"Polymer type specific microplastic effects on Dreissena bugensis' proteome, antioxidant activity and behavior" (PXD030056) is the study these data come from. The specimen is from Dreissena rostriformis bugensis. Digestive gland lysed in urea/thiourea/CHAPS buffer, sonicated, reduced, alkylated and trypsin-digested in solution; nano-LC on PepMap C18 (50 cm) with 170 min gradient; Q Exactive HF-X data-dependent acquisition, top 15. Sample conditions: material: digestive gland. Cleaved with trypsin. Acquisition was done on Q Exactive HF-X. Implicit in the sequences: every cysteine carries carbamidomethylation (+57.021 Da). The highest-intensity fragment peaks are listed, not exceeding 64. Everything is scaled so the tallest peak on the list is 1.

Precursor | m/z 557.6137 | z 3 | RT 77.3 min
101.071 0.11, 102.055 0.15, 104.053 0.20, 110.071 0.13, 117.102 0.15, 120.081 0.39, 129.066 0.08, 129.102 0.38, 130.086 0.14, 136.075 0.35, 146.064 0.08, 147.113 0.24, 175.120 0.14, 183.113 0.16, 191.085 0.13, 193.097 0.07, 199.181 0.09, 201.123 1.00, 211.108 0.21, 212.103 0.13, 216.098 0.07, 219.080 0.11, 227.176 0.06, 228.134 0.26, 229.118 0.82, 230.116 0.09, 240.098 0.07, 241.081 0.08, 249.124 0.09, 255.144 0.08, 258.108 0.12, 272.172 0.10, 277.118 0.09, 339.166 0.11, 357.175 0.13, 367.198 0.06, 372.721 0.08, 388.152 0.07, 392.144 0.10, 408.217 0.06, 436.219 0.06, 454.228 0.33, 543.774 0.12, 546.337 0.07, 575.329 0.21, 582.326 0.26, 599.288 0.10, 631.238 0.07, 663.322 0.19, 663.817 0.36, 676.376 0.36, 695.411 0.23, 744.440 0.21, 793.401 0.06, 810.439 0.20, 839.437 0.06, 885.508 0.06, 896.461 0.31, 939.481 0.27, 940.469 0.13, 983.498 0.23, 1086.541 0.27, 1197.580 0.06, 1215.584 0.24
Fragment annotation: 147.113 (y1); 367.198 (y3); 454.228 (y4); 582.326 (y5); 695.411 (y6); 810.439 (y7); 939.481 (y8); 1086.541 (y9); 543.774 (y9 2+); 1215.584 (y10); 229.118 (b2); 129.102 (y1-H2O); 130.086 (y1-NH3); 436.219 (y4-H2O); 793.401 (y7-NH3); 1197.580 (y10-H2O); 599.288 (y10-H2O 2+); 663.322 (y11-H2O 2+); 663.817 (y11-NH3 2+); 211.108 (b2-H2O); 201.123 (a2); 228.134 (int VQ); 240.098 (int QE-H2O); 249.124 (int EF-CO); 258.108 (int QE); 277.118 (int EF); 339.166 (int EVQ-H2O); 357.175 (int EVQ); 392.144 (int FED); 101.071 (Q immonium); 102.055 (E immonium); 120.081 (F immonium); 136.075 (Y immonium)
Possible peptides: {"VEVQEFEDIKSGYK": "almost certain"}
Molecular formula: C75H115N17O26
Precursor mass error: -0.4 ppm
Bond coverage: 10 of 13
Source protein: SET protein (DPMN_149812, A0A9D4FEH6)
Location: 85-98
Order not fixed by the main ion series: V1-E2, V3-Q4, G12-Y13